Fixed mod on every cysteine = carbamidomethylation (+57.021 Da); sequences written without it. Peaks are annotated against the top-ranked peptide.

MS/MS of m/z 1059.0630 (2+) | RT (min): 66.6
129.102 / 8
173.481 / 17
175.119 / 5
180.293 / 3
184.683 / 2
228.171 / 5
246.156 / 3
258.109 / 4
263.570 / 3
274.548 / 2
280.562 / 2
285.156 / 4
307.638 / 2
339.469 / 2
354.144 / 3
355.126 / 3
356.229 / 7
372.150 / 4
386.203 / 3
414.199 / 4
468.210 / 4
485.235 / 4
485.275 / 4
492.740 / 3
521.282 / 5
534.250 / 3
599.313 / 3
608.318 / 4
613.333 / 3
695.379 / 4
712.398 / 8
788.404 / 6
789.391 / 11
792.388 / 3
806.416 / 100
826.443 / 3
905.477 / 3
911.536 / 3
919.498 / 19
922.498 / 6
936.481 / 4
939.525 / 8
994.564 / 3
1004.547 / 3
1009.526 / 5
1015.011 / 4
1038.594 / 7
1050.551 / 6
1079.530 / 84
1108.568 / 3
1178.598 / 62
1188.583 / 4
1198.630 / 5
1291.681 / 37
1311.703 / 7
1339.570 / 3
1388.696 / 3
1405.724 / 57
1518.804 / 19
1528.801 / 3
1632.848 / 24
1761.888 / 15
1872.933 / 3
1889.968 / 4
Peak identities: 175.119 [y1]; 246.156 [y2]; 521.282 [y4]; 608.318 [y5]; 806.416 [y7]; 919.498 [y8]; 1079.530 [y9]; 1178.598 [y10]; 1291.681 [y11]; 1405.724 [y12]; 1518.804 [y13]; 1632.848 [y14]; 1761.888 [y15]; 1889.968 [y16]; 1009.526 [y17++]; 228.171 [b2]; 356.229 [b3]; 485.275 [b4]; 599.313 [b5]; 712.398 [b6]; 826.443 [b7]; 939.525 [b8]; 1038.594 [b9]; 1198.630 [b10]; 1311.703 [b11]; 936.481 [b16++]; 788.404 [y7-H2O]; 789.391 [y7-NH3]; 1388.696 [y12-NH3]; 1872.933 [y16-NH3]; 695.379 [b6-NH3]; 922.498 [b8-NH3]; 911.536 [a8]; 1050.551 [precursor-NH3++]; 258.109 [int. QE]; 354.144 [int. QEN-H2O]; 372.150 [int. QEN]; 386.203 [int. KQE]; 485.235 [int. QENL]
Putative IDs:
1. VKQENLNLVCIPTSFQAR (confidence 0.99)
Theoretical neutral mass: 2116.1099 Da; Error: +0.7 ppm; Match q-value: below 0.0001; Source protein: Ribose-5-phosphate isomerase (RPIA, P49247); Location: 119-136; Stretches of unproven order: P12-T13, F15-Q16

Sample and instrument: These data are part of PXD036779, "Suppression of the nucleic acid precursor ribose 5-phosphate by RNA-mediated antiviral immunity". Sample from Homo sapiens. Sample conditions: strain: HEK293 (PKR suppressed); material: cells; time: 48 h after transfection; extract: GFP-Trap pull-down, tryptic digest. The proteins had been digested by trypsin. Spectra from Orbitrap Fusion.